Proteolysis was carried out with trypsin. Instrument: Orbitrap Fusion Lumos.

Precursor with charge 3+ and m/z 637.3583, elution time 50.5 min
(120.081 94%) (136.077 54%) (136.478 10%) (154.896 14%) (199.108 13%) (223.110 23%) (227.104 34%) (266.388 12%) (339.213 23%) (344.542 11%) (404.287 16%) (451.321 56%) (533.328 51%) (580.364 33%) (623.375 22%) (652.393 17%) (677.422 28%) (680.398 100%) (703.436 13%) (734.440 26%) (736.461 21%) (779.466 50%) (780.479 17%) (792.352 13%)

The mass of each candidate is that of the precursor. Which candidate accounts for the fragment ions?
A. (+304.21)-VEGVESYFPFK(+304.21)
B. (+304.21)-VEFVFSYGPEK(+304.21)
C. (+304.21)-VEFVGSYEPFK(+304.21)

Answer: B

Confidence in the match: 99%
Explained peaks: 451.32: y1, 580.36: y2, 677.42: y3, 339.21: y3^2, 734.44: y4, 404.29: b1, 533.33: b2, 680.40: b3, 779.47: b4, 199.11: internal PE-CO, 227.10: internal PE, 120.08: immonium F, 136.08: immonium Y